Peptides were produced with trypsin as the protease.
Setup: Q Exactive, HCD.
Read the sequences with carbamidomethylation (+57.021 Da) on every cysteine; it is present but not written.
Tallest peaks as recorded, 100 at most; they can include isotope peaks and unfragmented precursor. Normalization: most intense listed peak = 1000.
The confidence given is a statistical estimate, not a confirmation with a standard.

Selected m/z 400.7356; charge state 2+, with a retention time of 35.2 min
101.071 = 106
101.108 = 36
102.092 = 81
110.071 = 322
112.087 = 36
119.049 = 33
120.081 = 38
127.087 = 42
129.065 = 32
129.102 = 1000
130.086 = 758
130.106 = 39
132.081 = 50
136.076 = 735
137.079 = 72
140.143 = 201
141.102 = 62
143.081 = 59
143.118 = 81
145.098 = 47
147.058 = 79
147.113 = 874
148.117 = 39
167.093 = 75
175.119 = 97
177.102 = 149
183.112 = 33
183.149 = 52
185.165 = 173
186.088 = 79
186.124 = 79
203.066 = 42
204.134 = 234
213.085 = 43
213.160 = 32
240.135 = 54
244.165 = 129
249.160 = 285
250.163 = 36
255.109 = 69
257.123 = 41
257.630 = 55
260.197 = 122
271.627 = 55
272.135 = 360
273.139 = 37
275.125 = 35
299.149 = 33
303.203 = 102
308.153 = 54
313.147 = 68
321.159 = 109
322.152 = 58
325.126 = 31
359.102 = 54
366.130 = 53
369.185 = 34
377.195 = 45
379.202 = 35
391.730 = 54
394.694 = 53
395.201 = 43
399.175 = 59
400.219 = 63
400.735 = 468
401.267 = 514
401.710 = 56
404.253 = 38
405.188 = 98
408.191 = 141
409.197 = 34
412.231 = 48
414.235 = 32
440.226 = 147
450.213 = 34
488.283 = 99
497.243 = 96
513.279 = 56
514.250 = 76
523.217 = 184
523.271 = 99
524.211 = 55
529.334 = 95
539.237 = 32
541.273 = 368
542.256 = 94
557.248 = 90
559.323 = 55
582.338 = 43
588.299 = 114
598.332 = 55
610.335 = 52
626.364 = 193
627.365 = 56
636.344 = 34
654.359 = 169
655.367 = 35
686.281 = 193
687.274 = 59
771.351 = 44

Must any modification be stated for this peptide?
Modifications to report: none.

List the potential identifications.
RDPATLK
Estimated confidence: 95%
Other candidates: -

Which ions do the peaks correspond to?
101.108 is immonium K, 112.087 is immonium R-NH3, 129.102 is y1-H2O, 130.086 is y1-NH3, 130.106 is y1-H2O iso1, 147.113 is y1, 148.117 is y1 iso1, 255.109 is b2-NH3, 260.197 is y2, 272.135 is b2, 273.139 is b2 iso1, 369.185 is b3, 391.730 is precursor-H2O^2, 400.735 is precursor^2, 412.231 is a4, 440.226 is b4, 513.279 is a5, 529.334 is y5, 541.273 is b5, 626.364 is a6, 627.365 is a6 iso1, 636.344 is b6-H2O, 654.359 is b6, 655.367 is b6 iso1

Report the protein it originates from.
Inositol monophosphatase 2 (IMPA2, O14732), residues 178 to 184.

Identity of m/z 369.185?
The peak at m/z 369.185 is b3: the first 3 residues (RDP), charge 1+.